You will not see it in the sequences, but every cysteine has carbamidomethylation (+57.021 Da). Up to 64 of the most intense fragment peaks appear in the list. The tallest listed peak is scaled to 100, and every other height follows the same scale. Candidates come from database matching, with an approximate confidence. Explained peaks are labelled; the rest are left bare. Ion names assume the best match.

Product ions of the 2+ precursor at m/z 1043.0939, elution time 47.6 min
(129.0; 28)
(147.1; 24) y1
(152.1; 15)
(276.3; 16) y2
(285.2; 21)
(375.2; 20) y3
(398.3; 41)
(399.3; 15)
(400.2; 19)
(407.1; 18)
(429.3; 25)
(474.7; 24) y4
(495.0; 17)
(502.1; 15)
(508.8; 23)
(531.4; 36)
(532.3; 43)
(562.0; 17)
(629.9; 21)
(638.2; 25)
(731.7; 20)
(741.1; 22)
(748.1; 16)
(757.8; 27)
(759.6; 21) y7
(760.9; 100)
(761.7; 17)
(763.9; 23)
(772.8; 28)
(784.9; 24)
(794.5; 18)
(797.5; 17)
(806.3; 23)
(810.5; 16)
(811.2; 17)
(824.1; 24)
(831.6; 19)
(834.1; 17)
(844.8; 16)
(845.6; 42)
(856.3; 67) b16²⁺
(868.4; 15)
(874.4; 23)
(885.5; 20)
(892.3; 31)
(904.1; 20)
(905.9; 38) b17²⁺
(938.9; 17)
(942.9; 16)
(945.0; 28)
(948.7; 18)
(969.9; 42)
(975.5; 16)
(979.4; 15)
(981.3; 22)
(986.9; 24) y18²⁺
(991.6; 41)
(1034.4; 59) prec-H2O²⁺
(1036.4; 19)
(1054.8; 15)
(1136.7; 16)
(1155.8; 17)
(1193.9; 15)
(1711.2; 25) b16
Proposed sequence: LKQLSAEKGEELSVVVVEK (confidence 90%)
Molecular formula: C92H161N23O31 | Precursor error: +0.2 ppm | Explained intensity: 20% | Precursor neutral mass: 2084.173 Da | Residues the ladder does not order: K2-L12, S13-V15

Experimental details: Sample source (organism): Methylorubrum extorquens PA1. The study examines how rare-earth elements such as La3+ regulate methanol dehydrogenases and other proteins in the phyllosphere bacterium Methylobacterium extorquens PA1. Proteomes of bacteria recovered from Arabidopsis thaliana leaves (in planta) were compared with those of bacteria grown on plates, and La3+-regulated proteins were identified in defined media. Recorded for this sample: strain: PA1; material: bacterial cells. Enzyme used for proteolysis: trypsin. Fragmentation was carried out by HCD, with Orbitrap Fusion as the instrument. Fragments were measured at unit resolution, so match them within 0.5 m/z.